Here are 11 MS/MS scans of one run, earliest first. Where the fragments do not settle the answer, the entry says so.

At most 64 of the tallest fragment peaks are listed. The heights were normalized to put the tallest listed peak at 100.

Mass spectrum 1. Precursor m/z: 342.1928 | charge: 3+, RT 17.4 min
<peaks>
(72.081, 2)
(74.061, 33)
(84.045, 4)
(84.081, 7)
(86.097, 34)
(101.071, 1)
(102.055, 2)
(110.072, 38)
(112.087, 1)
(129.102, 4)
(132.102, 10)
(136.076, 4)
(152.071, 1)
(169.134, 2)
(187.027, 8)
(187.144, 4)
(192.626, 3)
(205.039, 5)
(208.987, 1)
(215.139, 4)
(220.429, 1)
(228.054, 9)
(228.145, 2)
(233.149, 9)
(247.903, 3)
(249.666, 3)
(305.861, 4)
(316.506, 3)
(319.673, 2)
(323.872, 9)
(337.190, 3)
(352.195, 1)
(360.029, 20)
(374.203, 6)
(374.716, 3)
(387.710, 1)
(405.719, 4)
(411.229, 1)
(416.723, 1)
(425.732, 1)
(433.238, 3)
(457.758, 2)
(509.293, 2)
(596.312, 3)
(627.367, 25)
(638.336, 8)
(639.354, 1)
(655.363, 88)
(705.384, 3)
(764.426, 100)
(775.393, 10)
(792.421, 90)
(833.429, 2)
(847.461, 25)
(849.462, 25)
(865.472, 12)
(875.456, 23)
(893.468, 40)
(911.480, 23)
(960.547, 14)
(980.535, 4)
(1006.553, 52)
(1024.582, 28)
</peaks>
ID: RARAAEHTL - 0.99
Protein: 3'-5' exoribonuclease HELZ2 (HELZ2, Q9BYK8); Protein's organism: Homo sapiens
Matched peaks: a7 (764.426); b7 (792.421); b6 (655.363); b8 (893.468); imm. H (110.072); imm. L/I (86.097); imm. T (74.061); a6 (627.367); b8-18 (875.456); a8 (865.472); y1 (132.102); b7-17 (775.393); y2 (233.149); b6-17 (638.336); y2-18 (215.139); imm. E-18 (84.045); b3^2+ (192.626); imm. E (102.055); b6-17^2+ (319.673); b2 (228.145); b5-17 (509.293); imm. R-17 (112.087); y3-18 (352.195); b7-18^2+ (387.710); y8-18^2+ (425.732)

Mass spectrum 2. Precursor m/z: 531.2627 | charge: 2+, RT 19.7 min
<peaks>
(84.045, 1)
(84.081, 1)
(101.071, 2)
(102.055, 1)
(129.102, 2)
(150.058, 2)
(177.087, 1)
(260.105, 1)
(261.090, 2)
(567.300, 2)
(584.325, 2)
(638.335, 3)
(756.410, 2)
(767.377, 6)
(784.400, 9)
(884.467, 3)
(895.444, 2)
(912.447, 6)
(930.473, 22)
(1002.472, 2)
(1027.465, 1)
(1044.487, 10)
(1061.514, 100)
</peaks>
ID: RARAEAEQM - 0.90
Protein: Flotillin-1 (FLOT1, O75955); Protein's organism: Homo sapiens
Matched peaks: parent (1061.514); b7 (784.400); b7-17 (767.377); b8 (912.447); a8 (884.467); b6-17 (638.335); b5-17 (567.300); b5 (584.325); a7 (756.410); b8-17 (895.444); imm. Q (101.071); y1 (150.058); y2-17 (261.090); imm. E (102.055); imm. E-18 (84.045); y2-18 (260.105)

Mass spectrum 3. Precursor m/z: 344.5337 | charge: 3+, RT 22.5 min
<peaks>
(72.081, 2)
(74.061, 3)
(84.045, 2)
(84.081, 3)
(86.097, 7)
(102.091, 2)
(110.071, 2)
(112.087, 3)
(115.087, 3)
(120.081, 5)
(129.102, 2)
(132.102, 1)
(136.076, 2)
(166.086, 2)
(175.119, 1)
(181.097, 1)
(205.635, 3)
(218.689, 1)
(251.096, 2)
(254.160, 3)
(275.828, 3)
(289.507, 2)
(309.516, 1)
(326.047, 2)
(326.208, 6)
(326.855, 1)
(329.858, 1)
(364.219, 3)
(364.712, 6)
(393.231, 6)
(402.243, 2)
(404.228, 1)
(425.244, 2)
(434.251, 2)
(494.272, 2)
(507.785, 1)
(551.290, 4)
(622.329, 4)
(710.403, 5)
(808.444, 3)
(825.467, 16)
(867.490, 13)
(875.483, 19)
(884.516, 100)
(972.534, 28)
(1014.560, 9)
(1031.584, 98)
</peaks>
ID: RPRAGTARF - 0.90
Protein: Protogenin (PRTG, Q2VWP7); Protein's organism: Homo sapiens
Matched peaks: parent (1031.584); y8 (875.483); b7 (710.403); imm. F (120.081); y6 (622.329); y5 (551.290); imm. R-17 (112.087); b2 (254.160); imm. T (74.061); b3^2+ (205.635); y1 (166.086); y4 (494.272); b8-17^2+ (425.244)

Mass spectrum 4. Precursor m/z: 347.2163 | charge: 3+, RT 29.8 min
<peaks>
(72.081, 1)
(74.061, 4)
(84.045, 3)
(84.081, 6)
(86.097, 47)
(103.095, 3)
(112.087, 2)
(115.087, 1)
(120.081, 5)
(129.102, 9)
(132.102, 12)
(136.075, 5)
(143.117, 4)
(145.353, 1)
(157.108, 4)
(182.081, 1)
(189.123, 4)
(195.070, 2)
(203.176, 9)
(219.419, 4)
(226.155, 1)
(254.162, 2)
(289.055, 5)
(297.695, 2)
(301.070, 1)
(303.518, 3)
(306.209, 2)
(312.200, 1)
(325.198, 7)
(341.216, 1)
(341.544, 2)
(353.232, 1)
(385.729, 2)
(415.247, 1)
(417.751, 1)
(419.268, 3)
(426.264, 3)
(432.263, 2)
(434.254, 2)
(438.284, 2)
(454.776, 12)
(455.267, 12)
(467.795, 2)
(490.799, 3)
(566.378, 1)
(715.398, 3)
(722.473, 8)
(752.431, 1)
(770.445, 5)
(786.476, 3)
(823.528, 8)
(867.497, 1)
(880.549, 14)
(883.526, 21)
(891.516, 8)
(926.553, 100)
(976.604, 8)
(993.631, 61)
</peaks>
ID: RPALRKEGL - 0.99
Protein: PHD finger protein 20-like protein 1 (PHF20L1, A8MW92); Protein's organism: Homo sapiens
Matched peaks: imm. L/I (86.097); y8 (883.526); b8^2+ (454.776); y1 (132.102); b8-17 (891.516); b6 (722.473); b3 (325.198); imm. K-17 (84.081); y2 (189.123); imm. E-18 (84.045); y7 (786.476); b7^2+ (426.264); b5^2+ (297.695); imm. R-17 (112.087); b2 (254.162); parent-17^3+ (341.544); b4 (438.284); b6-17^2+ (353.232); parent-18^3+ (341.216); b7-17^2+ (417.751); int PALRK (566.378)

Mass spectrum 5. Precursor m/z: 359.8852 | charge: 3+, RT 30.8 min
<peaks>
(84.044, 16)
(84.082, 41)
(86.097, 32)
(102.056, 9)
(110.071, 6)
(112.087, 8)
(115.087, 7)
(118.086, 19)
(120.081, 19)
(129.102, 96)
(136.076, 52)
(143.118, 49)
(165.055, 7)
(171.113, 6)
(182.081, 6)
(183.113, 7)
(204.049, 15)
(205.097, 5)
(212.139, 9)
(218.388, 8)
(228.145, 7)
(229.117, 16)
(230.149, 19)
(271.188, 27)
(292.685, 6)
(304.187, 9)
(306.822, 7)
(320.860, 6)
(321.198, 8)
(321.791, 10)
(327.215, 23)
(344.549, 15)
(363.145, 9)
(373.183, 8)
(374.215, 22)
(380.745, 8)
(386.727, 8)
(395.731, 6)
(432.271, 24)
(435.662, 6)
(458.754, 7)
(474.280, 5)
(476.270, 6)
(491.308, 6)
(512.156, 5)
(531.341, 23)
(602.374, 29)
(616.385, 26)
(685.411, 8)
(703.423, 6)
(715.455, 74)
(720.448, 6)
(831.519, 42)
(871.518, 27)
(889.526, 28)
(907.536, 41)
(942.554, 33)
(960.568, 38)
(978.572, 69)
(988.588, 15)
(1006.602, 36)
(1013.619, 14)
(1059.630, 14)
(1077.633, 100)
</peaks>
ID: AVRFKTKEV - 0.99
Protein: E3 SUMO-protein ligase RanBP2 (RANBP2, P49792); Protein's organism: Homo sapiens
Matched peaks: a2 (143.118); b7 (831.519); imm. K-17 (84.082); y7 (907.536); b8 (960.568); y8 (1006.602); b8-18 (942.554); b5 (602.374); y7-18 (889.526); int RFK (432.271); b3 (327.215); int VRFK (531.341); imm. F (120.081); y1 (118.086); imm. E-18 (84.044); y2-18 (229.117); y8-18 (988.588); imm. E (102.056); b6-18 (685.411); imm. R-17 (112.087); b6 (703.423); b5-18^2+ (292.685); b2 (171.113); y4 (476.270); b4 (474.280)

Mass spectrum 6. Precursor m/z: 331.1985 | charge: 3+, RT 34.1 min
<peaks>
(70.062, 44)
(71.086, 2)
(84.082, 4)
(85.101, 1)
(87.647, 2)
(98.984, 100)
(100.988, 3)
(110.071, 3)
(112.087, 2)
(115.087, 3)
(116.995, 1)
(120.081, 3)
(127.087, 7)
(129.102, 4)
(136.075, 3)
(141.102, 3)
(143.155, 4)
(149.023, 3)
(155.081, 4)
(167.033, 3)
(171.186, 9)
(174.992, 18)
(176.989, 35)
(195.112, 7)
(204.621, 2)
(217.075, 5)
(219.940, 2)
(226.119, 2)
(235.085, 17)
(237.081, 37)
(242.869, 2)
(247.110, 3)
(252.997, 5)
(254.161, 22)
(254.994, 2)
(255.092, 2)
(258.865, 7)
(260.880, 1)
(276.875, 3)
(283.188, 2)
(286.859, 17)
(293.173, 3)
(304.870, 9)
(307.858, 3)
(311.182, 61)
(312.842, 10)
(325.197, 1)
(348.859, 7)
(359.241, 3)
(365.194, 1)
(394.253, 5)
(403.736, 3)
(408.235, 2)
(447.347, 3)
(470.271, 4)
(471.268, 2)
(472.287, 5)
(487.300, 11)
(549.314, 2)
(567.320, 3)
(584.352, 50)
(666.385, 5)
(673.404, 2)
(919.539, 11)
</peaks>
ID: RPGPPQRAL - 0.99
Protein: Disintegrin and metalloproteinase domain-containing protein 15 (ADAM15, Q13444); Protein's organism: Homo sapiens
Matched peaks: b3 (311.182); y5 (584.352); b2 (254.161); y4 (487.300); y4-17 (470.271); b3-18 (293.173); y3 (359.241); y5-17 (567.320); b4^2+ (204.621); imm. R-17 (112.087); a3 (283.188); b4 (408.235); parent-18^3+ (325.197)

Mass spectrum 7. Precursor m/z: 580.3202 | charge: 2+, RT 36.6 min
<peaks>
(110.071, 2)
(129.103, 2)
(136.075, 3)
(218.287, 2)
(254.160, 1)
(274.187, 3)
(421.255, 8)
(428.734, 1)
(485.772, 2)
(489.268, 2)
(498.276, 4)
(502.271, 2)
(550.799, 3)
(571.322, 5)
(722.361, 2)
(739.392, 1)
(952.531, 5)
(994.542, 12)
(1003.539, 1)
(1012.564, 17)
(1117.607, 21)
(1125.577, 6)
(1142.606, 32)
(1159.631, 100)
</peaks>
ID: RPREAEVRF - 0.90
Protein: Protein OS-9 (OS9, Q13438); Protein's organism: Homo sapiens
Matched peaks: parent (1159.631); b8 (994.542); y3 (421.255); parent-18^2+ (571.322); b8-17^2+ (489.268); b6-17 (722.361); y8^2+ (502.271); b2 (254.160); b6 (739.392); y8 (1003.539)

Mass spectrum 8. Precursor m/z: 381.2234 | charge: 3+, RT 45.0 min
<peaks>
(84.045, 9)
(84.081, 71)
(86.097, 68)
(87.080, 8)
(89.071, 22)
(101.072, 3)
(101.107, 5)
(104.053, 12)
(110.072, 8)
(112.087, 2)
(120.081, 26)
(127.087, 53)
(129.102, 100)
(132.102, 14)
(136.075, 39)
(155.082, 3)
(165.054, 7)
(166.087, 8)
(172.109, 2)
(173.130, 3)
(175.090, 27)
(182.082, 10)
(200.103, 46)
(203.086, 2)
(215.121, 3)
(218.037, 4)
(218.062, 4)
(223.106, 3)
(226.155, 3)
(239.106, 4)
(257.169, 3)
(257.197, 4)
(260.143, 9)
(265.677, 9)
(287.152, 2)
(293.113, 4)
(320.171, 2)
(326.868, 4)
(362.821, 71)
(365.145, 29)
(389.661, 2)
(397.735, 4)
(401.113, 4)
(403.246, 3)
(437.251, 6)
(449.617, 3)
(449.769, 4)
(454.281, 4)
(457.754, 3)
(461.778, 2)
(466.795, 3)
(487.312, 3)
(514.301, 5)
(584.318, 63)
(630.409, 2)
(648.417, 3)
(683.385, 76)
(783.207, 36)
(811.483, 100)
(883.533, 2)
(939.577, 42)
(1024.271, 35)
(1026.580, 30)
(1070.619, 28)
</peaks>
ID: AMKKVFRVY - 0.99
Protein: Adenine DNA glycosylase (MUTYH, Q9UIF7); Protein's organism: Homo sapiens
Matched peaks: y6 (811.483); y5 (683.385); imm. K-17 (84.081); y4 (584.318); y7 (939.577); imm. Y (136.075); y8 (1070.619); a2 (175.090); imm. F (120.081); imm. M (104.053); y1 (182.082); y3 (437.251); imm. K (101.107); y6-17^2+ (397.735); int VFR (403.246); y7-17^2+ (461.778); b2 (203.086); imm. R-17 (112.087)

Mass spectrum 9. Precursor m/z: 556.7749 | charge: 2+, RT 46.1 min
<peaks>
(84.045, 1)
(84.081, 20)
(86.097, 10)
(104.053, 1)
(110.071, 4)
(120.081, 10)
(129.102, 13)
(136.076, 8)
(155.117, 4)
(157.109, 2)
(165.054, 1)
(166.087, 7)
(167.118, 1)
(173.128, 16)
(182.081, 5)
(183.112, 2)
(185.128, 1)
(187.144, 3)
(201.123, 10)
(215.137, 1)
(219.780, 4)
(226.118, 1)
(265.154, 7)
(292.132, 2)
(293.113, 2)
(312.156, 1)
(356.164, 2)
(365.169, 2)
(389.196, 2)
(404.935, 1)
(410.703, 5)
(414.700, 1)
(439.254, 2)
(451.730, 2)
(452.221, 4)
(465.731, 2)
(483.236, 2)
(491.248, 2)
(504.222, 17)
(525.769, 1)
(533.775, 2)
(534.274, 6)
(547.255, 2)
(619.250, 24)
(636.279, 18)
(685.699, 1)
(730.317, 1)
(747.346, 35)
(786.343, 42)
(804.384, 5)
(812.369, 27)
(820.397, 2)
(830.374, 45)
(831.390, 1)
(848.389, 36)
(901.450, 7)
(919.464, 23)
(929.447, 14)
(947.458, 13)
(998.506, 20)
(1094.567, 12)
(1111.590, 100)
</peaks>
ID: RTMDDKTVF - 0.99
Protein: Condensin complex subunit 3 (NCAPG, Q9BPX3); Protein's organism: Homo sapiens
Matched peaks: b7-18 (830.374); b7 (848.389); b6 (747.346); b5 (619.250); a8 (919.464); imm. K-17 (84.081); b4 (504.222); b8-18 (929.447); b8 (947.458); imm. F (120.081); y2 (265.154); y1 (166.087); a7 (820.397); b6-18^2+ (365.169); b3 (389.196); b6-17 (730.317); imm. M (104.053)

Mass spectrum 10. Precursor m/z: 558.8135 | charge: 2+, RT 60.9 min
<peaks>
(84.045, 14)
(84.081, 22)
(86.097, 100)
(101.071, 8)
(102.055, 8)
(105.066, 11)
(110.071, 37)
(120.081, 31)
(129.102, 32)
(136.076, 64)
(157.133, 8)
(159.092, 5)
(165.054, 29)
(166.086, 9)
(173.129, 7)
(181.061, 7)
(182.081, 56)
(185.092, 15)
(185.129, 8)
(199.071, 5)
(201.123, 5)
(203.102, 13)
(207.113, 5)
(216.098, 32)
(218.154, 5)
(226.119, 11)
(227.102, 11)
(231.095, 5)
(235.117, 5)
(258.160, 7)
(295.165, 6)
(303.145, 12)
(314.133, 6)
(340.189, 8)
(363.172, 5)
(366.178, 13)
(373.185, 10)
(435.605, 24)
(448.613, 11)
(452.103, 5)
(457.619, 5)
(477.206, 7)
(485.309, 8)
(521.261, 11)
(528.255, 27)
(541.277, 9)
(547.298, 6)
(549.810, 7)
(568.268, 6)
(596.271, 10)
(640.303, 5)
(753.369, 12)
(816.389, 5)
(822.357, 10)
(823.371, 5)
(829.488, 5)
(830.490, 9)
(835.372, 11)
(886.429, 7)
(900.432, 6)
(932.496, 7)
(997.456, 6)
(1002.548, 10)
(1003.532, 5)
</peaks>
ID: IAYFHPQKL - 0.40 / LAFPPPAAGLY - 0.05 / something else - 0.55
Matched peaks, assuming the first: imm. L/I (86.097); imm. Y (136.076); imm. H (110.071); imm. F (120.081); imm. K-17 (84.081); imm. Q-17 (84.045); a2 (157.133); imm. Q (101.071); y4 (485.309); b2 (185.129); parent-18^2+ (549.810); y7 (932.496); y8 (1003.532)

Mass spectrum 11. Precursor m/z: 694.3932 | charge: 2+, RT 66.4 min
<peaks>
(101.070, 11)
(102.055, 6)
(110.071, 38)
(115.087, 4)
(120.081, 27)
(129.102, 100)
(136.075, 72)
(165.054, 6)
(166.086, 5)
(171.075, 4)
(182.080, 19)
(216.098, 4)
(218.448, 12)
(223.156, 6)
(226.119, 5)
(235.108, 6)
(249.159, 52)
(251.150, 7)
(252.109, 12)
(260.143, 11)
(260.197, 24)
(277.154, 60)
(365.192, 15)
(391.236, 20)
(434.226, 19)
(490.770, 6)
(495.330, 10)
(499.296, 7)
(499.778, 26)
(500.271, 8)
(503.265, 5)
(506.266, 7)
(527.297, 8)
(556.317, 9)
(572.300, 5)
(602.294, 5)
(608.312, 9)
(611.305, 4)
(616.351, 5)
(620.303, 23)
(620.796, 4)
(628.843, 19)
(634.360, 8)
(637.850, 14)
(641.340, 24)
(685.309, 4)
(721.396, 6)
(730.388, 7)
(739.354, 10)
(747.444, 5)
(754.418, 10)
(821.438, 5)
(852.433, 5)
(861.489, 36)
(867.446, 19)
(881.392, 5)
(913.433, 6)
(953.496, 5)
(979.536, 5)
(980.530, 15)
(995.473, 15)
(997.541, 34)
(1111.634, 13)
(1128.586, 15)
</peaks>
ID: IYIHNIKDMKL - 0.99
Protein: WD repeat domain phosphoinositide-interacting protein 1 (WIPI1, Q5MNZ9); Protein's organism: Homo sapiens
Matched peaks: imm. Y (136.075); b2 (277.154); a2 (249.159); imm. H (110.071); y7 (861.489); b8 (997.541); y8^2+ (499.778); b5 (641.340); y2 (260.197); y3 (391.236); b10^2+ (628.843); b8-17 (980.530); int IHN (365.192); b9 (1128.586); y10^2+ (637.850); y9 (1111.634); int HN (252.109); int MK (260.143); b6 (754.418); y9^2+ (556.317); b4 (527.297); y5 (634.360); y4 (506.266); int IH (251.150); b8-17^2+ (490.770); int IH-28 (223.156); y5-18 (616.351); int KDMK (503.265); b8-18 (979.536); y6 (747.444)

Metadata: Material from Homo sapiens was analysed. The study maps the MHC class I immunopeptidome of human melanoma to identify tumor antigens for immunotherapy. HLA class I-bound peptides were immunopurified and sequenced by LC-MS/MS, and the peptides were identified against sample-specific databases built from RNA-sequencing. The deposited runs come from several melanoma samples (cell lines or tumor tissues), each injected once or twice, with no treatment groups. Tissue or cell lysis in CHAPS buffer, MHC I immunoprecipitation with W6/32 antibody beads, acid elution, C18 stage-tip peptide isolation; nanoLC-MS/MS on Orbitrap (Q Exactive HF / HF-X), positive mode, data-dependent acquisition. The sample: extract: MHC class I immunoprecipitated peptides. Enzyme field: none; sample not digested.